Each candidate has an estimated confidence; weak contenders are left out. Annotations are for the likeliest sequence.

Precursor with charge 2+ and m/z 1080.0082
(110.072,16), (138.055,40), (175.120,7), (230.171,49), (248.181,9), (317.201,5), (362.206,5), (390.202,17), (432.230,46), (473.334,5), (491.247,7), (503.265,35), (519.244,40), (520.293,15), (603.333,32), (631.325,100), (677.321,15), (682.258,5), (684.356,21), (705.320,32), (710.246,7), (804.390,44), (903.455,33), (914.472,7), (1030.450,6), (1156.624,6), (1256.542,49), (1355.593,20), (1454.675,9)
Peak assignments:
y1	175.120
y6	684.356
y9	1030.450
y11	1256.542
y12	1355.593
y13	1454.675
b1	390.202
b2	519.244
b3	705.320
b4	804.390
b5	903.455
a1	362.206
a2	491.247
a3	677.321
H immonium	110.072
intact tag	230.171
Suggested sequence: (tmt)-C(cam)EWVVPEGC(cam)EHMLAGR
ID confidence: 99%
Precursor error: +2.7 ppm; Intensity explained: 54%; Measured neutral mass: 2158.002 Da; Order not fixed by the main ion series: P6-E7, G8-E10, H11-G15

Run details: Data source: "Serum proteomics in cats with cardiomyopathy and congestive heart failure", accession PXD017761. Sample origin: Felis catus. Enzymatic digestion was performed using trypsin. Spectrometer: Q Exactive.